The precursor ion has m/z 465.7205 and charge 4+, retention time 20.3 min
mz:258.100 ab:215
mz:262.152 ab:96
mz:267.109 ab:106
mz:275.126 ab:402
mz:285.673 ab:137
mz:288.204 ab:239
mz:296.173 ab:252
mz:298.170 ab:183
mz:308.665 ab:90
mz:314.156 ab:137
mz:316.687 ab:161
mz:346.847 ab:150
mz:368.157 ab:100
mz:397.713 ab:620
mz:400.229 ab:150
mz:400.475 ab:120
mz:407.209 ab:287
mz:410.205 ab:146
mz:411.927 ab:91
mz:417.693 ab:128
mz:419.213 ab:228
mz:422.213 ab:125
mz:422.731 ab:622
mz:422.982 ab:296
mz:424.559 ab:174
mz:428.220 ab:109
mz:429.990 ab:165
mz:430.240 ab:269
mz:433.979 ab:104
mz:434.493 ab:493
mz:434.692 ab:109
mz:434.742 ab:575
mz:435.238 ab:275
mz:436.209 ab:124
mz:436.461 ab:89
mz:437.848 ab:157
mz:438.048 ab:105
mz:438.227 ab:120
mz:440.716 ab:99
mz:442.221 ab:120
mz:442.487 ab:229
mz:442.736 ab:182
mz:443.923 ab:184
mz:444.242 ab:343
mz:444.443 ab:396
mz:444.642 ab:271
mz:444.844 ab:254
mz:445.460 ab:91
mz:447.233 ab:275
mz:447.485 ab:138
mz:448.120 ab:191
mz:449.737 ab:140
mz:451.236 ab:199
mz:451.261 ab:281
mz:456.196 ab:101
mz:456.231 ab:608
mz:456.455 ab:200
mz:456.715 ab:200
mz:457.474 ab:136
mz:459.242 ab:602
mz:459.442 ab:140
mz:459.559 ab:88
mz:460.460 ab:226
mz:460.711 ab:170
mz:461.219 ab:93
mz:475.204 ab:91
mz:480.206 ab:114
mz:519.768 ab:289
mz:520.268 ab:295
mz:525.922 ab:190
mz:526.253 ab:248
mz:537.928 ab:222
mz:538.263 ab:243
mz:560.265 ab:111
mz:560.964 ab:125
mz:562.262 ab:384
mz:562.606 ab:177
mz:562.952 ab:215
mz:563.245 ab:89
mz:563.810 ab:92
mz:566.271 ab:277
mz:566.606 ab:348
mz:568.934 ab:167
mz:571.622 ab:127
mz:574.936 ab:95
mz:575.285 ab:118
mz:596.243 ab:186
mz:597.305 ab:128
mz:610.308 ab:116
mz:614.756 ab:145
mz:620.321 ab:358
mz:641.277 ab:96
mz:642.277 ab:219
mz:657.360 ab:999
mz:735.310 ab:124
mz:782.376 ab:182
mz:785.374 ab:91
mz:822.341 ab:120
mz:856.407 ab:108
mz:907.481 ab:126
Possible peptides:
#1 HEQSGGPEHGPDRGPFR: probable
Chemical formula: C78H114N28O26
Mass error: +3.8 ppm
Share of listed intensity explained: 16%
Cleavages seen: 7 of 16
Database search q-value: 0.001
Observed mass: 1858.853 Da
Marked peaks: 316.687 (y5^2+), 422.731 (y7^2+ +PD), 451.236 (y8^2+ +G), 519.768 (y9^2+ +H), 346.847 (y9^3+), 422.213 (y11^3+ +PE), 574.936 (y16^3+), 267.109 (b2 +HE), 596.243 (b6), 822.341 (b8 +PE), 480.206 (b9^2+ +H), 614.756 (b12^2+ +GPD), 459.242 (y4-NH3), 575.285 (y10-H2O^2+), 461.219 (prec-H2O^4+), 520.268 (y9^2+ isotope)

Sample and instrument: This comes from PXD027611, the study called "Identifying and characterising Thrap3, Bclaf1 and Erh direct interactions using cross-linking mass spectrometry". This one is from Mus musculus. Experimental condition: strain: mouse embryonic stem cells; material: nuclear extract; treatment: DSSO cross-linking; extract: anti-ARID1A immunoprecipitation, high-pH reversed-phase fractionated. The protease used was trypsin. Mass spectrometer: Orbitrap Fusion Lumos. Fragmentation method: CID.